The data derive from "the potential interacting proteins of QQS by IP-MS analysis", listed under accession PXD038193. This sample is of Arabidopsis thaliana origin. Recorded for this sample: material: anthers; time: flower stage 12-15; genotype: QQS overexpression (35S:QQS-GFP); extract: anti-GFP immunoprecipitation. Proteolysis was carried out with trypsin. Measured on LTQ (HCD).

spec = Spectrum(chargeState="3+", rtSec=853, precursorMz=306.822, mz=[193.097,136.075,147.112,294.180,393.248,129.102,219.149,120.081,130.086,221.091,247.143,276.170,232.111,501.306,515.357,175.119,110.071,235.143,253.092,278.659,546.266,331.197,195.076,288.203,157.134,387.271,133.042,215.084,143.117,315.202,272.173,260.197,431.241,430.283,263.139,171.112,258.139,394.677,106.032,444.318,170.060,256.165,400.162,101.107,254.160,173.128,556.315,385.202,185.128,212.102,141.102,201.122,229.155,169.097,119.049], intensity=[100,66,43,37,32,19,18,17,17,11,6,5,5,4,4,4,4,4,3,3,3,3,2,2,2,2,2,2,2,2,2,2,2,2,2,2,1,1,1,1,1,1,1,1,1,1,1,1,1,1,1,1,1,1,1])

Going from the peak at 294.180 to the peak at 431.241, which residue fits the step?
The spacing of 137.061 matches histidine (H), whose residue mass is 137.059.

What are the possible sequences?
IC[Carbamidomethyl]VDHFK
Estimated probability: 90%

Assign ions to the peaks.
m/z 101.107: imm(K)
m/z 110.071: imm(H)
m/z 120.081: imm(F)
m/z 129.102: y1-H2O
m/z 130.086: y1-NH3
m/z 133.042: imm(C(cam))
m/z 147.112: y1
m/z 276.170: y2-H2O
m/z 294.180: y2
m/z 394.677: y6-NH3²⁺
m/z 400.162: internal DHF
m/z 431.241: y3
m/z 546.266: y4